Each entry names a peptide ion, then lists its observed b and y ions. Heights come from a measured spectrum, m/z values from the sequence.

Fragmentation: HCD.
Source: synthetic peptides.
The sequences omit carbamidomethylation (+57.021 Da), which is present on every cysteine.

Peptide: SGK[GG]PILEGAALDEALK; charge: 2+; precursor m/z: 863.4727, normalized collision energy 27
147.113 20 [y1]
260.197 20 [y2]
331.234 20 [y3]
387.199 880 [b3]
460.277 20 [y4]
484.251 10 [b4]
575.304 20 [y5]
597.336 70 [b5]
670.377 100 [y13²⁺]
688.388 30 [y6]
710.420 80 [b6]
759.425 50 [y7]
791.446 150 [y14²⁺]
830.462 30 [y8]
839.462 50 [b7]
887.483 190 [y9]
967.521 20 [b9]
1016.526 180 [y10]
1129.610 220 [y11]
1242.694 30 [y12]
1339.747 1000 [y13]
1466.749 10 [b14]

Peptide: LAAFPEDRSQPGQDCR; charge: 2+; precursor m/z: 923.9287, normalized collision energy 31
175.119 100 [y1]
185.128 140 [b2]
256.166 270 [b3]
335.150 1000 [y2]
403.234 40 [b4]
552.254 530 [y9²⁺]
609.768 200 [y10²⁺]
635.257 30 [y5]
722.815 120 [y12²⁺]
732.309 250 [y6]
796.350 80 [y13²⁺]
831.868 50 [y14²⁺]
860.368 30 [y7]
867.387 60 [y15²⁺]
900.457 40 [b8]
947.400 110 [y8]
987.489 30 [b9]
1115.548 130 [b10]
1397.681 30 [b13]
1512.708 720 [b14]

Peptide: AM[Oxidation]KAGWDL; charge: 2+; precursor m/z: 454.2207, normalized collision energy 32
132.102 1000 [y1]
219.080 200 [b2]
247.129 520 [y2]
331.160 50 [b6²⁺]
347.175 150 [b3]
388.673 150 [b7²⁺]
418.212 140 [b4]
418.702 20 [y7²⁺]
433.208 20 [y3]
475.233 90 [b5]
561.267 40 [y5]
661.313 110 [b6]
689.362 640 [y6]
776.340 230 [b7]
836.397 130 [y7]

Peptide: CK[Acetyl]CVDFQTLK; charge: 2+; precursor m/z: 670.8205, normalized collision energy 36
147.113 860 [y1]
260.197 290 [y2]
331.143 930 [b2]
361.245 510 [y3]
489.303 210 [y4]
491.174 500 [b3]
590.242 60 [b4]
636.372 500 [y5]
705.269 340 [b5]
751.398 490 [y6]
850.467 450 [y7]
852.338 50 [b6]
1010.498 1000 [y8]

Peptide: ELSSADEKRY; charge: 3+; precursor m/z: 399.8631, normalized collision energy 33
182.081 150 [y1]
298.164 210 [y4²⁺]
338.182 220 [y2]
355.677 250 [y5²⁺]
391.196 550 [y6²⁺]
434.712 790 [y7²⁺]
466.277 570 [y3]
478.228 660 [y8²⁺]
595.320 560 [y4]
710.347 1000 [y5]
781.384 720 [y6]
868.416 170 [y7]

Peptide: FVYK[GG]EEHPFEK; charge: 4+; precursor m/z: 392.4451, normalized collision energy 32
147.113 300 [y1]
247.144 180 [b2]
260.642 400 [y4²⁺]
276.155 240 [y2]
329.171 70 [y5²⁺]
393.693 30 [y6²⁺]
423.224 310 [y3]
440.879 40 [y9³⁺]
458.214 120 [y7²⁺]
520.277 1000 [y4]
524.248 50 [b7²⁺]
579.283 80 [y8²⁺]
657.336 110 [y5]
660.815 30 [y9²⁺]
786.378 150 [y6]
915.421 290 [y7]

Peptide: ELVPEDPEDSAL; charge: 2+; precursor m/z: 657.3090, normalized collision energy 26
132.102 380 [y1]
203.139 130 [y2]
243.134 1000 [b2]
342.202 300 [b3]
631.293 140 [y6]
909.420 50 [b8]
972.416 450 [y9]
1024.447 50 [b9]
1111.479 90 [b10]

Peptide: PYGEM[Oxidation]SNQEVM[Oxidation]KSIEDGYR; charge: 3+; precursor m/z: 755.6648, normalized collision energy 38
175.119 260 [y1]
261.123 170 [b2]
318.145 150 [b3]
395.204 1000 [y3]
447.187 140 [b4]
484.246 20 [y8²⁺]
510.231 210 [y4]
557.763 60 [y9²⁺]
594.223 60 [b5]
639.273 340 [y5]
752.357 310 [y6]
795.298 60 [b7]
839.389 880 [y7]
923.356 80 [b8]
967.484 340 [y8]
1114.520 90 [y9]
1213.588 30 [y10]

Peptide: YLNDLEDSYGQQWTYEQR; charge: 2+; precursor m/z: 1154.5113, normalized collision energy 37
175.119 530 [y1]
277.155 600 [b2]
303.178 1000 [y2]
391.198 110 [b3]
432.220 330 [y3]
506.225 380 [b4]
595.283 550 [y4]
696.331 710 [y5]
882.410 570 [y6]
1010.469 320 [y7]
1138.528 160 [y8]
1195.549 840 [y9]
1358.612 310 [y10]
1445.644 470 [y11]
1560.671 360 [y12]
1689.714 220 [y13]
1802.798 60 [y14]
1917.825 60 [y15]

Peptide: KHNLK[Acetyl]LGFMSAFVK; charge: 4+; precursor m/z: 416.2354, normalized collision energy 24
147.113 190 [y1]
197.128 60 [y3²⁺]
246.181 200 [y2]
276.163 60 [y5²⁺]
332.200 80 [b5²⁺]
341.683 20 [y6²⁺]
388.742 90 [b6²⁺]
393.250 380 [y3]
417.253 310 [b7²⁺]
464.287 370 [y4]
490.787 990 [b8²⁺]
493.288 60 [b4]
551.319 1000 [y5]
556.308 130 [b9²⁺]
599.824 60 [b10²⁺]
663.394 60 [b5]
682.359 90 [y6]
776.478 60 [b6]
833.499 190 [b7]
980.568 100 [b8]